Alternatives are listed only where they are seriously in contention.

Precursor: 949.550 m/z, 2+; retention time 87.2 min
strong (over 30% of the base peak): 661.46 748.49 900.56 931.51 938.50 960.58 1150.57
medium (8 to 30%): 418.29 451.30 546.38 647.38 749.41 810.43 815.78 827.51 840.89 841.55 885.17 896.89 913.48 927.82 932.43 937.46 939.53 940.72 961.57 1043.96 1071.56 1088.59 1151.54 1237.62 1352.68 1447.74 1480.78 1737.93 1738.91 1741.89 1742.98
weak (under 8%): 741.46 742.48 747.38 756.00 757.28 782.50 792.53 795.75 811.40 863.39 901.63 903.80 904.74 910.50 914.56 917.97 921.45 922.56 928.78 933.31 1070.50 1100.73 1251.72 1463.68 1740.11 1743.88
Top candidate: (tmtpro)-LQTYQPDSPLK(tmtpro), confident, 99%
Modifications: a TMTpro tag on the N-terminus and a TMTpro tag on K11
Monoisotopic mass: 1897.0806 Da
Backbone bonds with an ion: 9 of 10
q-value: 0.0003
Organism: Rattus norvegicus
Annotation: 748.49 [y4], 938.50 [b5], 1150.57 [b7], 960.58 [y6], 661.46 [y3], 940.72 [precursor-18^2+], 810.43 [b4], 451.30 [y1], 1237.62 [b8], 1071.56 [y7-17], 647.38 [b3], 1447.74 [b10], 1151.54 [b7 M+1], 939.53 [b5 M+1], 546.38 [b2], 418.29 [b1], 1088.59 [y7], 1352.68 [y9], 961.57 [y6 M+1], 749.41 [y4 M+1], 1480.78 [y10], 910.50 [a5], 1251.72 [y8], 792.53 [b4-18], 1070.50 [y7-18], 863.39 [y5], 1463.68 [y10-17], 811.40 [b4 M+1], 782.50 [a4], 921.45 [b5-17]

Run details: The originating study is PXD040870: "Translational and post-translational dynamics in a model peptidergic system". The origin of the sample is Rattus norvegicus. Recorded for this sample: strain: Sprague Dawley; material: supraoptic nucleus (neuronal cell bodies); group: treatments mixed within TMT plex: control and 48 h water deprivation; fraction: 13. The sample was digested using trypsin. Instrument = Orbitrap Fusion Lumos; fragmentation = CID. Fragment masses are of low resolution, good to about 0.5 m/z.